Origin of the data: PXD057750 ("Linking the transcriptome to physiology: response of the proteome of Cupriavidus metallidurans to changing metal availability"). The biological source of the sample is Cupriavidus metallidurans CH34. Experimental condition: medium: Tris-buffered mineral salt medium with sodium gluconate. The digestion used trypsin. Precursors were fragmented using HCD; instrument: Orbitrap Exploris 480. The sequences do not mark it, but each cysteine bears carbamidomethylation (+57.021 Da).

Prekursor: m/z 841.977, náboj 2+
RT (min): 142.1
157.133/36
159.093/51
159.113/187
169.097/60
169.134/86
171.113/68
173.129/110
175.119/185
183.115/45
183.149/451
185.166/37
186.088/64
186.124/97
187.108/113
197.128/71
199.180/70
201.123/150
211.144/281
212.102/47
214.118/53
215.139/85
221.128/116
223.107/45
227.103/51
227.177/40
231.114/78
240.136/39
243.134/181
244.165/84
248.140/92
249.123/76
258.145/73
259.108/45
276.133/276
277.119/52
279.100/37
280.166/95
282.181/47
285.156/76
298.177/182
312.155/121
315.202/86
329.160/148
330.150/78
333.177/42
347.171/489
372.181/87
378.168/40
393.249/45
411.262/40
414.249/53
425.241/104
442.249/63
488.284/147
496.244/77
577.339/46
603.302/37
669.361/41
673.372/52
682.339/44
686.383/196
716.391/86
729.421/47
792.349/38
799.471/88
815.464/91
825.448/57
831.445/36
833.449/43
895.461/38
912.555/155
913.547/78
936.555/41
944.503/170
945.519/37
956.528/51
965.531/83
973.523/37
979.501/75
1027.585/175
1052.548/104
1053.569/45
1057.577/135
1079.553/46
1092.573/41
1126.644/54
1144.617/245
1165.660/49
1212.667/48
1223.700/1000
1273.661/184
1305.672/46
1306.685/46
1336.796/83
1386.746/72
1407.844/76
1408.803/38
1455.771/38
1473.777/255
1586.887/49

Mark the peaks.
175.119 y1, 686.383 y6, 799.471 y7, 912.555 y8, 1027.585 y9, 1126.644 y10, 1223.700 y11, 1336.796 y12, 1407.844 y13, 276.133 b2, 347.171 b3, 1165.660 b11, 669.361 y6-NH3, 259.108 b2-NH3, 329.160 b3-H2O, 330.150 b3-NH3, 442.249 b4-H2O, 248.140 a2, 282.181 internal ALP, 312.155 internal PVD, 425.241 internal LPVD

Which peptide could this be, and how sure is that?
{"QFALPVDIIPAETIR": "almost certain"}
Likely interfering peptide: LEEFLSGILSVYGEK [z=2] - 243.134 b2, 333.177 y3, 496.244 y4, 682.339 y6, 965.531 y9